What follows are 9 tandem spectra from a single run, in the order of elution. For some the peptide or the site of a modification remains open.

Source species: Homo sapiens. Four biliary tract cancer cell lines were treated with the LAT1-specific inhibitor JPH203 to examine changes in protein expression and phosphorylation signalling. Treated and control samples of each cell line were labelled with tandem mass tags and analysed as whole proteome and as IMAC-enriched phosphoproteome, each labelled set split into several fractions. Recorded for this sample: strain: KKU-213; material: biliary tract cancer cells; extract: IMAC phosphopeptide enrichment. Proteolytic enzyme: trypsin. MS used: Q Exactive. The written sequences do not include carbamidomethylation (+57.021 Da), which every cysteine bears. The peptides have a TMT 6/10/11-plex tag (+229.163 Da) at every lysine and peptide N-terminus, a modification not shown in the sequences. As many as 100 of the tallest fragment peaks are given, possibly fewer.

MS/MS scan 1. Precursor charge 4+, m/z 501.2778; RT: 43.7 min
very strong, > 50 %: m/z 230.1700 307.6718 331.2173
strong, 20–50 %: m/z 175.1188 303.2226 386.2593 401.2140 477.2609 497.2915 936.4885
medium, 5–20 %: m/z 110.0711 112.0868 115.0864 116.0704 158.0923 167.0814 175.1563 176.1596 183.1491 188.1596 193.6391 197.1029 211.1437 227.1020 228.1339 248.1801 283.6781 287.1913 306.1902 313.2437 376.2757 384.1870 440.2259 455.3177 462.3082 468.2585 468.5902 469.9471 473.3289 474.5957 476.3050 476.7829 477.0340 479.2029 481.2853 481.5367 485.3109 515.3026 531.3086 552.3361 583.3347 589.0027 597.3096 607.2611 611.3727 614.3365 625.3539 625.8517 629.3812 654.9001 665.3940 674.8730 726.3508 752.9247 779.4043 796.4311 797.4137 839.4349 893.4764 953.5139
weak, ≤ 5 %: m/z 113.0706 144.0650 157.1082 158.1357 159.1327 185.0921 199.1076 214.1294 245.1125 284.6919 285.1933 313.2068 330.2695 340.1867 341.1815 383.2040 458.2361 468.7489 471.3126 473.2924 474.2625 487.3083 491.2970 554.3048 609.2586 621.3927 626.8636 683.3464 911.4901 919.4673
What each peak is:
- 230.1700: whole tag
- 307.6718: y5++
- 331.2173: b1
- 175.1188: y1
- 497.2915: b3-H3PO4
- 401.2140: y3
- 477.2609: y8++
- 936.4885: y8-NH3
- 303.2226: a1
- 469.9471: y10+++
- 597.3096: y5-NH3
- 726.3508: y6-NH3
- 476.3050: b5-H3PO4++
- 112.0868: Imm-R-NH3
- 839.4349: y7-NH3
- 953.5139: y8
- 384.1870: y3-NH3
- 158.0923: y1-NH3
- 476.7829: precursor-H3PO4++++
- 468.2585: y8-H2O++
- 614.3365: y5
- 477.0340: precursor-H3PO4++++ isotope
- 779.4043: y11-NH3++
- 440.2259: int. EGRP
- 157.1082: y1-H2O
- 468.7489: y8-NH3++
- 340.1867: int. PLE
- 383.2040: y3-H2O
Plausible peptides:
* TPS(ph)PKPLEGRPER (0.98)
Chemical formula: C79[13C]8H147N22[15N]2O27P | Bond coverage: 6 of 12 | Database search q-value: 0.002 | Protein: Chromodomain-helicase-DNA-binding protein 4 (CHD4, Q14839) | Residues: 529-541

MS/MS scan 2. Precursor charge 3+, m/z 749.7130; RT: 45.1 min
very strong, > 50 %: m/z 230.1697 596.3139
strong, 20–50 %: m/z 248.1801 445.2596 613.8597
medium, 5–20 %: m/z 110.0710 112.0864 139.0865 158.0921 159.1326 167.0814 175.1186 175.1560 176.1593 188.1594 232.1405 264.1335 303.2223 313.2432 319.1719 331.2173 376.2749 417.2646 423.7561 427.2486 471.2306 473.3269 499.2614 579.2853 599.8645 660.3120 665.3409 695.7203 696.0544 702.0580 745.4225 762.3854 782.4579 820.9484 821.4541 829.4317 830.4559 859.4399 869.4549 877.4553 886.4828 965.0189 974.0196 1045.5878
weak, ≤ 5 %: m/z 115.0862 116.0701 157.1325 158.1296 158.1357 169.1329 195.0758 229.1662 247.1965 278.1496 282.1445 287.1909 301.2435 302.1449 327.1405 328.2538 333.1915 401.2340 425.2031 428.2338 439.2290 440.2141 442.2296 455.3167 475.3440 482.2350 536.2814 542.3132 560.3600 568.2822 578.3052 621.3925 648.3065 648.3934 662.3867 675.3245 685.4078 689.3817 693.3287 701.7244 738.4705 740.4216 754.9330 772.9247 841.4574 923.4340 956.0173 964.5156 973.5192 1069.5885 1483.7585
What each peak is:
- 230.1697: whole tag
- 596.3139: y6-CH4SO
- 445.2596: b2
- 331.2173: b1
- 660.3120: y6
- 417.2646: a2
- 175.1186: y1
- 303.2223: a1
- 427.2486: b2-H2O
- 232.1405: y2
- 158.0921: y1-NH3
- 319.1719: y3
- 499.2614: y5-CH4SO
- 112.0864: Imm-R-NH3
- 542.3132: b3
- 302.1449: y3-NH3
- 428.2338: b2-NH3
- 923.4340: y9-H3PO4
Plausible peptides:
* TNPPTQKPPS(ph)PPM(ox)SGR picked at isotope +1 (0.75)
* TNPPT(ph)Q(deam)KPPSPPM(ox)SGR (0.05)
* anything else (0.20)

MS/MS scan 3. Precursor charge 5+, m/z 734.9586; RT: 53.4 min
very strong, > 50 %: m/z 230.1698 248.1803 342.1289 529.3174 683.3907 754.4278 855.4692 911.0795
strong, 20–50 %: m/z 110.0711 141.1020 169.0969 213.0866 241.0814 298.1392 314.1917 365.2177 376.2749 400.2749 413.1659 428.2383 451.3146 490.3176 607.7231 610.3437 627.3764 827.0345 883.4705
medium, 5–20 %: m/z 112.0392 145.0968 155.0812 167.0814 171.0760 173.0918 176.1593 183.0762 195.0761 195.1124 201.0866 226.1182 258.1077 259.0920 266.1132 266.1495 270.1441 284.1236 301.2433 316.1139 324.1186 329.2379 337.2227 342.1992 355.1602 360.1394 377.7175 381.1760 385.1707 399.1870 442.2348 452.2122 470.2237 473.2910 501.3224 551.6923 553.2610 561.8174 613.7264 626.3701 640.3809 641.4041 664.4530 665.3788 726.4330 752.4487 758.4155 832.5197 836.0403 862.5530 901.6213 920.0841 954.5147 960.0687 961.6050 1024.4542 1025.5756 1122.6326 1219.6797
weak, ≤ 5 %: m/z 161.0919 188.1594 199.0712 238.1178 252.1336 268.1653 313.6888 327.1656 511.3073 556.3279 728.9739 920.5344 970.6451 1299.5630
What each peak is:
- 855.4692: y5
- 230.1698: whole tag
- 490.3176: y2
- 610.3437: y9++
- 627.3764: y3
- 376.2749: y1
- 110.0711: Imm-H
- 428.2383: y5++
- 314.1917: y3++
- 1219.6797: y9
- 758.4155: y4
- 1122.6326: y8
- 561.8174: y8++
- 1025.5756: y7
- 473.2910: y2-NH3
Plausible peptides:
* ARVAEPGAEATSSTGEES(ph)GSEHPPAVPMHNK picked at isotope +2 (0.20)
* ARVAEPGAEATSSTGEESGS(ph)EHPPAVPMHNK picked at isotope +2 (0.15)
* ARVAEPGAEATS(ph)STGEESGSEHPPAVPMHNK picked at isotope +2 (0.15)
* ARVAEPGAEATSS(ph)TGEESGSEHPPAVPMHNK picked at isotope +2 (0.15)
* anything else (0.35)

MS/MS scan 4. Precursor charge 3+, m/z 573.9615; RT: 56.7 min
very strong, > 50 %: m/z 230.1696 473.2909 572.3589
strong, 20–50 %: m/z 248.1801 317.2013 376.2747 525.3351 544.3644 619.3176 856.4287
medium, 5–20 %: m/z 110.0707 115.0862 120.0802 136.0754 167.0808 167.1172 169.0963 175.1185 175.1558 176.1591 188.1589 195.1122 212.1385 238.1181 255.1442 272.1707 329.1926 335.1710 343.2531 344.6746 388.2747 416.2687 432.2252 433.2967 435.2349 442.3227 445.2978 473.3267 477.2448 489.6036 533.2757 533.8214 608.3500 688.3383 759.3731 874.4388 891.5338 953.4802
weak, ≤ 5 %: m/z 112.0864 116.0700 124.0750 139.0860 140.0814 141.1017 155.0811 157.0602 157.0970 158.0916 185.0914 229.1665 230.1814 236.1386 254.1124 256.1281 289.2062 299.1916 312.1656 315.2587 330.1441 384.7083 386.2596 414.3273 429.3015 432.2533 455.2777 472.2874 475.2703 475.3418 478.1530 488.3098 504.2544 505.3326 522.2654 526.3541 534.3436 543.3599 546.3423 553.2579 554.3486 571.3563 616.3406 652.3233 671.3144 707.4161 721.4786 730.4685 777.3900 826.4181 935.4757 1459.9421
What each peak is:
- 473.2909: b3
- 230.1696: whole tag
- 572.3589: b4
- 544.3644: a4
- 856.4287: y8-H3PO4
- 619.3176: y5
- 317.2013: b1
- 953.4802: y9-H3PO4
- 175.1185: y1
- 255.1442: y2-NH3
- 416.2687: b2
- 759.3731: y7-H3PO4
- 136.0754: Imm-Y
- 272.1707: y2
- 388.2747: a2
- 167.0808: int. PS-H2O
- 169.0963: int. PA
- 688.3383: y6-H3PO4
- 167.1172: int. PP-CO
- 477.2448: y9-H3PO4++
- 435.2349: y3
- 344.6746: y6-H3PO4++
- 445.2978: a3
- 195.1122: int. PP
- 185.0914: int. PS
- 158.0916: y1-NH3
- 141.1017: int. PA-CO
- 522.2654: y4
- 289.2062: a1
- 112.0864: Imm-R-NH3
- 504.2544: y4-H2O
- 455.2777: b3-H2O
- 157.0970: int. VG
- 554.3486: b4-H2O
Plausible peptides:
* SVGVPPPAS(ph)PSYPR (0.99)
Chemical formula: C72[13C]4H120N18[15N]O24P | Bond coverage: 9 of 13 | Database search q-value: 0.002 | Protein: NHS-like protein 3 (NHSL3, Q9P206) | Residues: 971-984

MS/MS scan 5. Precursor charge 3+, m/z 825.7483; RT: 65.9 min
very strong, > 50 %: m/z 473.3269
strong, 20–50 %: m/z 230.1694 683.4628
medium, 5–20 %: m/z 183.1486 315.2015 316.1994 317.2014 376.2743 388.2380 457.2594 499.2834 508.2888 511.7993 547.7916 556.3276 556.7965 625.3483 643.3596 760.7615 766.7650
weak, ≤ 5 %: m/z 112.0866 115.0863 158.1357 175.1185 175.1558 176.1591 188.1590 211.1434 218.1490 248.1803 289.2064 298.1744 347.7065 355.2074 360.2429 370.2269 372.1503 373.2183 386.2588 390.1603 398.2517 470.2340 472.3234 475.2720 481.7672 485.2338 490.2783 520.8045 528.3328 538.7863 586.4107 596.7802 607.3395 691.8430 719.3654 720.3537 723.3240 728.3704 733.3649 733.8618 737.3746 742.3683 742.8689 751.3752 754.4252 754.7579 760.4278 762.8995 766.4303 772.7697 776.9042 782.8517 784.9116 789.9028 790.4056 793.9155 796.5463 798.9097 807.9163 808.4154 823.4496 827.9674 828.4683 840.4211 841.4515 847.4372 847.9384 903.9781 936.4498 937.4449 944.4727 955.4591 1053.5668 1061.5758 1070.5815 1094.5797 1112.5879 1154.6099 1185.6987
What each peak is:
- 473.3269: y2
- 230.1694: whole tag
- 683.4628: y4
- 457.2594: b3-H2O
- 317.2014: b1
- 376.2743: y1
- 643.3596: b5-H3PO4
- 388.2380: b2
- 183.1486: int. LP-CO
- 556.3276: b4-H2O
- 1185.6987: y9
- 360.2429: a2
- 723.3240: b5-H2O
- 289.2064: a1
- 586.4107: y3
- 211.1434: int. LP
- 796.5463: y5
- 475.2720: b3
- 596.7802: b9-H3PO4++
- 390.1603: int. SSNT
- 112.0866: Imm-R-NH3
- 370.2269: b2-H2O
Plausible peptides:
* SASVS(ph)PT(ph)RN(deam)SSNTLPIPK (0.15)
* SAS(ph)VSPTRNSS(ph)NTLPIPK picked at isotope +1 (0.10)
* SASVS(ph)PTRNSS(ph)NTLPIPK picked at isotope +1 (0.10)
* SAS(ph)VSPTRNS(ph)SNTLPIPK picked at isotope +1 (0.10)
* anything else (0.55)

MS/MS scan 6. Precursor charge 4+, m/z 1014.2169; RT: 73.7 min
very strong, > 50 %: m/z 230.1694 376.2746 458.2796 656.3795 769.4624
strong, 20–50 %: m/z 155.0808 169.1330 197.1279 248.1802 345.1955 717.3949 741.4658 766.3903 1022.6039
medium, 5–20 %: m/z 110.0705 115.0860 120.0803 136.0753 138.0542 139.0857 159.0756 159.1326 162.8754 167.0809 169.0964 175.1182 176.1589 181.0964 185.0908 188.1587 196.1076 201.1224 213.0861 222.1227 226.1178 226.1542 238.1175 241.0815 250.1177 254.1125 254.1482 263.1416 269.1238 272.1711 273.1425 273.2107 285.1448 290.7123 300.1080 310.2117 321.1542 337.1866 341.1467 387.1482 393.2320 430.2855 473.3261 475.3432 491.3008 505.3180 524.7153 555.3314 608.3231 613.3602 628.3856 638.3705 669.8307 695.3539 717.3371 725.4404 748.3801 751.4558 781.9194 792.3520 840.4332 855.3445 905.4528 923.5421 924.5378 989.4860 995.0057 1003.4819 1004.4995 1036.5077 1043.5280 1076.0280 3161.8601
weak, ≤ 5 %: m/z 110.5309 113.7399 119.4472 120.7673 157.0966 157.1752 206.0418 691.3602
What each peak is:
- 230.1694: whole tag
- 656.3795: b4
- 376.2746: y1
- 769.4624: b5
- 458.2796: b2
- 717.3949: y4
- 345.1955: b1
- 741.4658: a5
- 1022.6039: b8
- 430.2855: a2
- 638.3705: b4-H2O
- 924.5378: b7 isotope
- 110.0705: Imm-H
- 751.4558: b5-H2O
- 491.3008: y2
- 923.5421: b7
- 628.3856: a4
- 555.3314: b3
- 254.1482: int. PGV
- 840.4332: y13-H3PO4++
- 387.1482: int. PSSD
Plausible peptides:
* DLPTIPGVTS(ph)PSSDEPPM(ox)EASQSHLRNS(ph)PEDK picked at isotope +1 (0.25)
* DLPTIPGVTS(ph)PSSDEPPM(ox)EAS(ph)QSHLRNSPEDK picked at isotope +1 (0.15)
* DLPTIPGVTS(ph)PSSDEPPM(ox)EASQS(ph)HLRNSPEDK picked at isotope +1 (0.15)
* anything else (0.45)

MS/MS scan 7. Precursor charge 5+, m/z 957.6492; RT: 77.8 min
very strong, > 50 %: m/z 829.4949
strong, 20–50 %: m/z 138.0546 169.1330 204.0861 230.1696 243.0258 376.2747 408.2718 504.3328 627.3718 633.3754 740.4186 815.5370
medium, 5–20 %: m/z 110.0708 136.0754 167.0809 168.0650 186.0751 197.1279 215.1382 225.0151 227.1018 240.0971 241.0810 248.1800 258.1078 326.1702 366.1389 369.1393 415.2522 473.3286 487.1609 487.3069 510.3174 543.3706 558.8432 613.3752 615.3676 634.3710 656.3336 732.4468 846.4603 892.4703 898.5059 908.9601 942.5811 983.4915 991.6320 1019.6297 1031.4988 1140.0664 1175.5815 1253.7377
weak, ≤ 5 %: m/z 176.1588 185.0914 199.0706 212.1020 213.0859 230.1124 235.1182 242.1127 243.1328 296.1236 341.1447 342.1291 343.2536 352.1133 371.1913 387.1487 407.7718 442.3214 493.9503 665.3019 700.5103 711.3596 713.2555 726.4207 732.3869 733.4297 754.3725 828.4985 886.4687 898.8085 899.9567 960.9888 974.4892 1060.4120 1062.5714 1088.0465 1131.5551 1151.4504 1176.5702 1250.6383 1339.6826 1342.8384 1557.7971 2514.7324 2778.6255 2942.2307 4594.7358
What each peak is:
- 829.4949: y5
- 230.1696: whole tag
- 633.3754: y3
- 376.2747: y1
- 408.2718: b3++
- 627.3718: b7++
- 815.5370: b3
- 740.4186: b9++
- 169.1330: int. PV-CO
- 504.3328: y2
- 197.1279: int. PV
- 240.0971: int. EQ-H2O
- 983.4915: b13++
- 258.1078: int. EQ
- 415.2522: y5++
- 732.4468: y4
- 510.3174: b5++
- 1253.7377: b7
- 215.1382: int. EI-CO
- 1019.6297: b5
- 615.3676: y3-H2O
- 846.4603: b11++
- 326.1702: int. PVE
- 227.1018: int. PE
- 487.1609: int. PDCN
- 942.5811: y6
- 991.6320: a5
- 110.0708: Imm-H
- 487.3069: y2-NH3
- 558.8432: b6++
- 369.1393: int. EQE-H2O
- 235.1182: int. PH
- 185.0914: int. PD-CO
- 213.0859: int. PD
- 343.2536: b1
- 342.1291: int. EPD
- 886.4687: y13++
- 212.1020: int. NP
- 700.5103: b2
- 713.2555: int. PEPDCN
- 243.1328: int. EI
- 387.1487: int. EQE
- 230.1124: int. EQ-CO
- 493.9503: b9+++
- 974.4892: b13-H2O++
- 371.1913: int. IEQ
Plausible peptides:
* LKN(deam)GFPHPEPDCNPS(ph)EAAS(ph)EESNSEIEQEIPVEQK (0.90)
Chemical formula: C190[13C]12H316N47[15N]3O77P2S | Bond coverage: 16 of 34 | Protein: Nucleolar RNA helicase 2 (DDX21, Q9NR30) | Residues: 150-184

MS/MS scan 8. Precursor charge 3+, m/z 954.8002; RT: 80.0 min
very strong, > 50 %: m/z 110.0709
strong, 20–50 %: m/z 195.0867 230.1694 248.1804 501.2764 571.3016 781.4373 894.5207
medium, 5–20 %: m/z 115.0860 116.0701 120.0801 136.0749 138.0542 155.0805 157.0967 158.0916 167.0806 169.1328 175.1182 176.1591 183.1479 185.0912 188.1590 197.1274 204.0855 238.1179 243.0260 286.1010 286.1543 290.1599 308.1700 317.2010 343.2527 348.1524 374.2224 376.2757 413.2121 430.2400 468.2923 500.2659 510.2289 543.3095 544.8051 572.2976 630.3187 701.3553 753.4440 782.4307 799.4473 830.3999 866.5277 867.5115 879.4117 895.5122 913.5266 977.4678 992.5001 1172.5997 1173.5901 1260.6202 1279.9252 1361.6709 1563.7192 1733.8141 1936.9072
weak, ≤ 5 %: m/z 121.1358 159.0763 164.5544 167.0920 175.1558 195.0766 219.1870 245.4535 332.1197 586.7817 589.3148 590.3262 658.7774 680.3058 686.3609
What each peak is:
- 110.0709: Imm-H
- 230.1694: whole tag
- 571.3016: b4-H2O
- 195.0867: int. HG
- 894.5207: b7-H2O
- 781.4373: b6-H2O
- 501.2764: y5
- 175.1182: y1
- 782.4307: b6-NH3
- 1173.5901: y11
- 500.2659: b3-H2O
- 701.3553: y7
- 430.2400: y4
- 977.4678: y9
- 169.1328: int. PV-CO
- 167.0806: int. SP-H2O
- 895.5122: b7-NH3
- 413.2121: y4-NH3
- 799.4473: b6
- 544.8051: b9-H2O++
- 1361.6709: y13
- 317.2010: b1
- 157.0967: int. SP-CO
- 630.3187: y6
- 197.1274: int. PV
- 1260.6202: y12
- 120.0801: Imm-F
- 830.3999: y8
- 185.0912: int. SP
- 308.1700: int. IHG
- 158.0916: y1-NH3
- 348.1524: int. FQ(deam)A
- 686.3609: b5
- 167.0920: int. HG-CO
- 589.3148: b4
- 159.0763: int. SA
Plausible peptides:
* SNSAPLIHGLS(ph)DTSPVFQ(deam)AEAPSAR (0.75)
* SNS(ph)APLIHGLSDTSPVFQAEAPSAR picked at isotope +1 (0.10)
Protein: PPP2R1A-PPP2R2A-interacting phosphatase regulator 1 (PABIR1, Q96E09) | Residues: 35-59

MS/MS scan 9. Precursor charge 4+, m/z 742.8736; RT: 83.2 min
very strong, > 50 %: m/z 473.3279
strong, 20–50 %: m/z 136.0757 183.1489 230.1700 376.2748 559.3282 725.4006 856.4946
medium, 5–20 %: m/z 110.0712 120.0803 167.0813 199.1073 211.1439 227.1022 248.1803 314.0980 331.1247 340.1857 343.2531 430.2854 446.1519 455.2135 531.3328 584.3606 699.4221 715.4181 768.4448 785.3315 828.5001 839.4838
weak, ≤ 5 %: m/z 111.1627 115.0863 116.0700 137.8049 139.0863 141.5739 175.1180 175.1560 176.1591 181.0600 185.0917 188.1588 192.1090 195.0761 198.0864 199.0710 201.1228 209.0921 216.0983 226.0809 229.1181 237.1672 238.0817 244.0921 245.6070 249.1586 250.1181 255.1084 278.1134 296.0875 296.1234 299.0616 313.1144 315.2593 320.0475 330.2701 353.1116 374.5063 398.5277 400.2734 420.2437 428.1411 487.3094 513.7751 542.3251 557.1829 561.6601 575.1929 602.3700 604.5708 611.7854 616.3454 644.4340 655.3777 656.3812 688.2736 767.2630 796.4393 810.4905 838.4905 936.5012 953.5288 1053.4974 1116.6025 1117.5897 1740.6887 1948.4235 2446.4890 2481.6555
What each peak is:
- 473.3279: y2
- 230.1700: whole tag
- 559.3282: b3
- 183.1489: int. LP-CO
- 856.4946: b6
- 725.4006: b5-H2O
- 376.2748: y1
- 136.0757: Imm-Y
- 828.5001: a6
- 699.4221: y4
- 211.1439: int. LP
- 167.0813: int. PS-H2O
- 343.2531: b1
- 430.2854: b2
- 839.4838: y6-H3PO4
- 455.2135: int. PIED
- 531.3328: a3
- 331.1247: int. DSQ
- 227.1022: int. EP
- 340.1857: int. PIE
- 768.4448: y5-H3PO4
- 584.3606: y3-H2O
- 446.1519: int. DSQD
- 199.1073: int. EP-CO
- 201.1228: int. SL
- 656.3812: b4
- 237.1672: y2++
- 602.3700: y3
- 838.4905: b6-H2O
- 953.5288: y7-H3PO4
- 278.1134: int. YN
- 244.0921: int. QD
- 315.2593: a1
- 313.1144: int. DSQ-H2O
- 216.0983: int. SQ
- 420.2437: y6-H3PO4++
- 229.1181: int. DL
- 198.0864: int. SQ-H2O
- 209.0921: int. EP-H2O
- 250.1181: int. YN-CO
- 185.0917: int. PS
Plausible peptides:
* LSEPSLPIEDSQDLYNAS(ph)PEPK picked at isotope +1 (0.98)
Chemical formula: C122[13C]8H206N27[15N]2O47P | Bond coverage: 9 of 21 | Protein: Claspin (CLSPN, Q9HAW4) | Residues: 829-850